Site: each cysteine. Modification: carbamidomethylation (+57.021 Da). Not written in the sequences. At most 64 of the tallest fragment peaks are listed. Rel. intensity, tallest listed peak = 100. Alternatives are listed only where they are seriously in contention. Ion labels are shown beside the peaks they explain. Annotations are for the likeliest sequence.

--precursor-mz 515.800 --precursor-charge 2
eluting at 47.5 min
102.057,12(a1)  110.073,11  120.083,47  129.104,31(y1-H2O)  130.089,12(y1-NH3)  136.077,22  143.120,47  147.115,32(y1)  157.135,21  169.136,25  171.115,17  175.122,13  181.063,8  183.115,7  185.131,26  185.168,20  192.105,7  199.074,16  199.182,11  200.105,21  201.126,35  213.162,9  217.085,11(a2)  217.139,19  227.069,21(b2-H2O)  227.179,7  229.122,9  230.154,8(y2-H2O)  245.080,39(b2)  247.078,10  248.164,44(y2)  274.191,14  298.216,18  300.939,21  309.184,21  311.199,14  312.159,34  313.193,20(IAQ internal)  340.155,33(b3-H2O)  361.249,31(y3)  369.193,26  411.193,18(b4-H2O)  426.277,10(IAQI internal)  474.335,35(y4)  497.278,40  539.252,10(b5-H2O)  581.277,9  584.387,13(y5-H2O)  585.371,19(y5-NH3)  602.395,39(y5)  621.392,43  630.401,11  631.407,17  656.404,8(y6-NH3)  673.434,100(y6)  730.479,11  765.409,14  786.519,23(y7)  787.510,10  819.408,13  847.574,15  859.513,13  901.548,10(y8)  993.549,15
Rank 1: EDIAQIITK (prob. 0.99)
Calculated mass: 1029.5706 Da | Bonds covered: 8 of 8 | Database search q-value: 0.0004 | Source protein: HpcH/HpaI aldolase/citrate lyase family protein (RAK27_13175, A0AAW9JWD8) | Position in protein: 57-65 | Residues the ladder does not order: none

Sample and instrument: Conditions of this sample: material: bacterial cells; medium: meat simulation medium; time: exponential growth phase. Digest: trypsin. MS2 spectra: HCD, acquired on Q Exactive HF-X.